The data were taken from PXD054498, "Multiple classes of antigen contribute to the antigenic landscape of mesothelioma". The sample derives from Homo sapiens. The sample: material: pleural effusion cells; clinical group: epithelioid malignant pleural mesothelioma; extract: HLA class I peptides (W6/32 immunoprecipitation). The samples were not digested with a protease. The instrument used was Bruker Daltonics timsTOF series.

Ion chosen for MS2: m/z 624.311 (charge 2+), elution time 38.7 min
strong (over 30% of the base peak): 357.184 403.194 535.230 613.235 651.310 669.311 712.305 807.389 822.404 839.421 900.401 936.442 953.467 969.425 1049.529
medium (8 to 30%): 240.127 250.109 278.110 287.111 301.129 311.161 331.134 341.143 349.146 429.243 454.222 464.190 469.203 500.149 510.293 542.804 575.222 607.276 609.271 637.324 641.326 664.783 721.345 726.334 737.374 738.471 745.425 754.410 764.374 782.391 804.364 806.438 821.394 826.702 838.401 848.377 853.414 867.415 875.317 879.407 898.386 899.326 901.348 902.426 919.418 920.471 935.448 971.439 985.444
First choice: QSLPENIGNLY (0.99)
Formula: C55H86N14O19
Monoisotopic mass: 1246.6194 Da
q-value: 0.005
From protein: Leucine-rich repeat-containing protein 1 (LRRC1, Q9BTT6)
Taxon: Homo sapiens
Order not fixed by the main ion series: Q1-L3, E5-N6, L10-Y11
Fragment matches:
b9 953.47
b6 669.31
b10-NH3 1049.53
b9-NH3 936.44
b6-H2O 651.31
y7 822.40
b8 839.42
b7-H2O 764.37
b8-H2O 821.39
y8-NH3 902.43
LPEN internal 454.22
b7 782.39
PEN internal 341.14
a6 641.33
b3-H2O 311.16
y7-H2O 804.36
a7 754.41
b9-H2O 935.45
y8 919.42
Apparently also in the isolation window: NYAWVYYHM, 2+, precursor 623.77. Ions: b2 278.11, y2 287.11, b3 349.15, b4 535.23, y4 613.24, y5 712.31, y6 898.39, y7 969.43